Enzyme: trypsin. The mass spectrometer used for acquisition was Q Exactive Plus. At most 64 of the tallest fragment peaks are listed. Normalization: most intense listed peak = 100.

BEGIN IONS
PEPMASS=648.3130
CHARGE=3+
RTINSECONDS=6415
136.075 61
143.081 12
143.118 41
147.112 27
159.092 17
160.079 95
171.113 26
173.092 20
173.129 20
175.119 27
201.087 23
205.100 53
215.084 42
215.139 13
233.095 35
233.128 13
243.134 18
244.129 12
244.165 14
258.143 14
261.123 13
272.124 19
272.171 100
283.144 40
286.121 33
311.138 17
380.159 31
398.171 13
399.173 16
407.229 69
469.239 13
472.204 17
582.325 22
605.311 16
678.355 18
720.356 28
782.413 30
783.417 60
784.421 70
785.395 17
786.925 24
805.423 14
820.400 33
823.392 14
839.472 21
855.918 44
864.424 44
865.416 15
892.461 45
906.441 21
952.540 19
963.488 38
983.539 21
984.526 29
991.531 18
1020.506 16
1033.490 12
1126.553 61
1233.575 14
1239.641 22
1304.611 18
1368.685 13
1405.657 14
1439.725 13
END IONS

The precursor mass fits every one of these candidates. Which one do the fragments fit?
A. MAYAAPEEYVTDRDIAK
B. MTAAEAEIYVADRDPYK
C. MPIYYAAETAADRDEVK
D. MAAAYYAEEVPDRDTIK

B: MTAAEAEIYVADRDPYK. Matched b and y ions stand at 3 for A, 14 for B, 2 for C and 2 for D.

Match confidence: 0.99
What each peak is:
mz,ion
136.075,Imm-Y
147.112,y(1)
205.100,a(2)
215.084,b(2)-H2O
233.095,b(2)
244.129,internal TAA
272.124,internal AAE
286.121,b(3)-H2O
407.229,y(3)
678.355,y(5)
720.356,y(12)²⁺
820.400,y(14)²⁺
855.918,y(15)²⁺
864.424,y(7)
906.441,y(16)²⁺
963.488,y(8)
1126.553,y(9)
1239.641,y(10)
1368.685,y(11)
1439.725,y(12)